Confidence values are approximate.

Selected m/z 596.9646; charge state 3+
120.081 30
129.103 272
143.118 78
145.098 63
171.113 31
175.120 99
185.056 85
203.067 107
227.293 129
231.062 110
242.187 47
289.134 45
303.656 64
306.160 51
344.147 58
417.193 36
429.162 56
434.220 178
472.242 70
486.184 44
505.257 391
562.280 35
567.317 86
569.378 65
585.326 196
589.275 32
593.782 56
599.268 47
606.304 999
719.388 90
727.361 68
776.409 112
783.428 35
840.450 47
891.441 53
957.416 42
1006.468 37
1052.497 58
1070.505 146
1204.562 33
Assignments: 606.30: y5, 505.26: y4, 585.33: b5, 434.22: y3, 1070.51: b10, 776.41: y7, 231.06: b2, 203.07: a2, 175.12: y1, 719.39: y6, 567.32: b5-18, 143.12: internal GL-28, 472.24: b4, 303.66: y5^2, 1052.50: b10-18, 344.15: b3, 593.78: y11-18^2, 429.16: internal PTDD, 891.44: y8, 306.16: y2, 242.19: internal LK, 599.27: internal PTDDGL, 289.13: y2-17, 486.18: internal PTDDG, 1006.47: y9, 417.19: y3-17, 783.43: b7, 1204.56: y11, 589.28: y5-17, 171.11: internal GL
Assignment: DDLKLPTDDGLTAQMR (very high)
Mods: none
Calculated monoisotopic mass: 1787.8724 Da
Matched intensity: 81%

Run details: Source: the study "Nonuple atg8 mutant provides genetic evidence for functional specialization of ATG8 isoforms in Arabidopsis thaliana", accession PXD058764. The sample material stems from Arabidopsis thaliana. Sample conditions: strain: Col-0; material: seedlings, 7-day-old; extract: streptavidin pull-down of biotinylated proteins, on-bead trypsin digest. The protease here was trypsin. Setup: Orbitrap Exploris 480, HCD.